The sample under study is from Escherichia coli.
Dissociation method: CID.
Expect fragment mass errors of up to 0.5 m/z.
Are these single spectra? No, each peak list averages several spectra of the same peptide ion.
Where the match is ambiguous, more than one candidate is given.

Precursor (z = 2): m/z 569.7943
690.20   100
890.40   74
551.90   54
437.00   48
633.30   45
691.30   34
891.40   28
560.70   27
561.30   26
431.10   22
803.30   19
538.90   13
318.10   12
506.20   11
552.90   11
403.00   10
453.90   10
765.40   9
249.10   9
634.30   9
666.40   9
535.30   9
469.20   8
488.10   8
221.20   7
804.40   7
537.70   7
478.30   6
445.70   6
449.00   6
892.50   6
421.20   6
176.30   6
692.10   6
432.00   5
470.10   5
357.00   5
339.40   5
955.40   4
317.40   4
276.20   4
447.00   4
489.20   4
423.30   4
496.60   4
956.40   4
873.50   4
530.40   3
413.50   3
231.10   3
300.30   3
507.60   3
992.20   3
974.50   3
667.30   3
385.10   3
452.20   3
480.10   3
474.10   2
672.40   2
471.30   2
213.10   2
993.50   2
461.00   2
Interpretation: FTSIGPLM(+15.99)EK
Match confidence: 99%
Chemical formula: C51H83N11O16S; Theoretical neutral mass: 1137.5740 Da; Backbone bonds with an ion: 5 of 9; Protein match: Respiratory nitrate reductase 1 alpha chain (narG, P09152); Stretches of unproven order: F1-T2, P6-M8, E9-K10
Matched peaks:
- y6, 690.20
- y8, 890.40
- y5, 633.30
- y6 iso1, 691.30
- y8 iso1, 891.40
- precursor-H2O++, 560.70
- b4-H2O, 431.10
- y7, 803.30
- b3-H2O, 318.10
- b5, 506.20
- b2, 249.10
- y5 iso1, 634.30
- b5-H2O, 488.10
- a2, 221.20
- y7 iso1, 804.40
- y8++, 445.70
- a4, 421.20
- b4-H2O iso1, 432.00
- y2, 276.20
- b2-H2O, 231.10